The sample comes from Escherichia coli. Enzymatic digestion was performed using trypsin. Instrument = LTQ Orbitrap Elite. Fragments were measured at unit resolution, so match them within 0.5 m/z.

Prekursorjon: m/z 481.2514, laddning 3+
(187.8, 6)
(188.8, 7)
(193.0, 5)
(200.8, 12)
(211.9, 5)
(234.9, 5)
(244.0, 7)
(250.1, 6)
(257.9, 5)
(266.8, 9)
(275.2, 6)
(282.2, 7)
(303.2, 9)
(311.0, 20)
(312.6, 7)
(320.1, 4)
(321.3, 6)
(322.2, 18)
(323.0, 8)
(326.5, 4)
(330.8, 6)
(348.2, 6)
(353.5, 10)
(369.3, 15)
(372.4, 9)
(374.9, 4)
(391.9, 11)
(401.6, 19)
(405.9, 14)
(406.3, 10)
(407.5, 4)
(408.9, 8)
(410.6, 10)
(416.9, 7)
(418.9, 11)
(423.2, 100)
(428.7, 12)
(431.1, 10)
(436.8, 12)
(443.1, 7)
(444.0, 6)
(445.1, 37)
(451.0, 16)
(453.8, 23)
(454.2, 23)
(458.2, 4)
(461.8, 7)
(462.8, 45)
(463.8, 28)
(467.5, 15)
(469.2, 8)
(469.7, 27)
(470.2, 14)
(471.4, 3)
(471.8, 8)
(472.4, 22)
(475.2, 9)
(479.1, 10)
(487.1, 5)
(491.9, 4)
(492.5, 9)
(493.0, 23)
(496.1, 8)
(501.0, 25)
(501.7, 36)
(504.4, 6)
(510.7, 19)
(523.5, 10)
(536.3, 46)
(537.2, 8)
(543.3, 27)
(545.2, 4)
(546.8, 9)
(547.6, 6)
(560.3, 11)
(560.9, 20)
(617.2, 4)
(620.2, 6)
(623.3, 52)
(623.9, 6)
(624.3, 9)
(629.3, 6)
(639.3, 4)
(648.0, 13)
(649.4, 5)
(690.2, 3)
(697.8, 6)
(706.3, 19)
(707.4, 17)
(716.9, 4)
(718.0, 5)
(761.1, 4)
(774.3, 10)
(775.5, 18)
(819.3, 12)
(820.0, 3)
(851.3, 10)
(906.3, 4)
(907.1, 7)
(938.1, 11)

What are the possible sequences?
KENNYGLSITFR, probability 99%

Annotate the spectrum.
y2 322.2, y3 423.2, b8^2 453.8, b4-NH3 469.2, b9-H2O^2 or b9-NH3^2 501.7, b9^2 510.7, y4 536.3, y4 M+1 537.2, b10^2 560.9, y5 623.3, b6 706.3

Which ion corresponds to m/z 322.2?
You are looking at y2 at m/z 322.2, which corresponds to the last 2 residues (FR), charge 1+.

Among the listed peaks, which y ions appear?
y2, y3, y4 and y5.

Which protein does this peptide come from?
Protein translocase subunit SecD (secD, P0AG91), residues 170 to 181.